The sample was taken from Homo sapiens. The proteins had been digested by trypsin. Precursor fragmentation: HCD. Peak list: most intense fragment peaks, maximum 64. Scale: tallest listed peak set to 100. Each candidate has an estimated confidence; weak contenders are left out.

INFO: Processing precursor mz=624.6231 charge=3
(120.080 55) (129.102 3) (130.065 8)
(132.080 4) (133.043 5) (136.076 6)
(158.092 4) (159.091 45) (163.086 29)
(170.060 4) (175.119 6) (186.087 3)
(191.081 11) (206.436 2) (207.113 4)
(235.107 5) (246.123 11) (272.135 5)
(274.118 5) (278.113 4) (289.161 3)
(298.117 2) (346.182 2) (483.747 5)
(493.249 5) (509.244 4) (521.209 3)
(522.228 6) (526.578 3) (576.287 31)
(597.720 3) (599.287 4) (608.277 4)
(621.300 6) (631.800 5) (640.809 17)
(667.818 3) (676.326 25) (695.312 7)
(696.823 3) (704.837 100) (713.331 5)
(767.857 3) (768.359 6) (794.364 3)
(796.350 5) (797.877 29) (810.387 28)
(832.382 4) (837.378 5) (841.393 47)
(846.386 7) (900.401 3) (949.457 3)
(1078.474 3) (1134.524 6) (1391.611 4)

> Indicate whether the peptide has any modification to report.
Yes; carbamylation on the N-terminus.

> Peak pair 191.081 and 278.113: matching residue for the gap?
Gap of 87.032 observed, consistent with residue mass 87.032 for serine (S).

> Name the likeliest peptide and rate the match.
[Carbamyl]-FSWGAEGQRPGFGYGGR [99%]

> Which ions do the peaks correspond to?
- 120.080: immonium F
- 136.076: immonium Y
- 158.092: y1-NH3+
- 159.091: immonium W
- 163.086: a1+
- 175.119: y1+
- 186.087: int GQ
- 191.081: b1+
- 246.123: int SW-CO
- 272.135: y3-NH3+
- 274.118: int SW
- 278.113: b2+
- 289.161: y3+
- 483.747: y9++
- 509.244: y5+
- 521.209: b4+
- 576.287: y11++
- 631.800: y12-H2O++
- 640.809: y12++
- 667.818: y13-NH3++
- 676.326: y13++
- 704.837: y14++
- 713.331: y7+
- 797.877: y15++
- 810.387: y8+
- 832.382: y16-H2O++
- 841.393: y16++
- 949.457: y9-NH3+

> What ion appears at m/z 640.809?
For m/z 640.809, the assignment is y12++: the last 12 residues (EGQRPGFGYGGR), charge 2+.